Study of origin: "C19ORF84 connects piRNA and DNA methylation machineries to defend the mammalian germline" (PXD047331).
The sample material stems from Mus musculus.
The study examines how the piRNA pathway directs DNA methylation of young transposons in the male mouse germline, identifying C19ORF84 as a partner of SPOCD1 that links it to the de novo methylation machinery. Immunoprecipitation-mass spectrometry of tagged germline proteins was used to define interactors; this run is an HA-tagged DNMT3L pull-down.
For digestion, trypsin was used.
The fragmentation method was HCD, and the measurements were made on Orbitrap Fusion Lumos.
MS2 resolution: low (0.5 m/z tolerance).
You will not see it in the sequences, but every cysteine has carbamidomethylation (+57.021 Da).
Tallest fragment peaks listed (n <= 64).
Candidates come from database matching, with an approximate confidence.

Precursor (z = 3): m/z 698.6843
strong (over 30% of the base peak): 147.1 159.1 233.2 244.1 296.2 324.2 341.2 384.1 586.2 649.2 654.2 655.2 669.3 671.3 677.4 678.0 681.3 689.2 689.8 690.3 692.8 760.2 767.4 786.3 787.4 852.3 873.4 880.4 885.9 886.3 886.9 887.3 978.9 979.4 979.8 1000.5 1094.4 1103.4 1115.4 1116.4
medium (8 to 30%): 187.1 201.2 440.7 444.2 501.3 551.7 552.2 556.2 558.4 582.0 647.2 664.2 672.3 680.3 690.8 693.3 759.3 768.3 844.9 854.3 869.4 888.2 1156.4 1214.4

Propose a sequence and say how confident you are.
HWGSSVLLVDLTHEEM[Oxidation]PK
Assignment confidence: confident
Other contenders: n/a

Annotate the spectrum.
767.4 b7; 692.8 precursor-H2O+++; 324.2 b2; 296.2 a2; 886.3 y16++; 1115.4 y9; 786.3 y6; 147.1 y1; 244.1 y2; 887.3 y7; 880.4 b8; 1094.4 b10; 978.9 y17++; 852.3 b15++; 159.1 Imm-W; 1116.4 y9 isotope; 654.2 b6; 384.1 b7++; 1000.5 y8; 649.2 y5; 444.2 y7++; 558.4 y9++; 1214.4 y10; 869.4 y7-H2O; 664.2 y11++; 888.2 y7 isotope; 440.7 b8++

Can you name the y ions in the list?
y1, y2, y5, y6, y7, y8, y9, y10, y11, y16 and y17.

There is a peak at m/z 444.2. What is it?
m/z 444.2 represents y7++, namely the last 7 residues (THEEMPK), charge 2+.

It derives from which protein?
Large ribosomal subunit protein uL4m (Mrpl4, Q9DCU6), residues 211 to 228.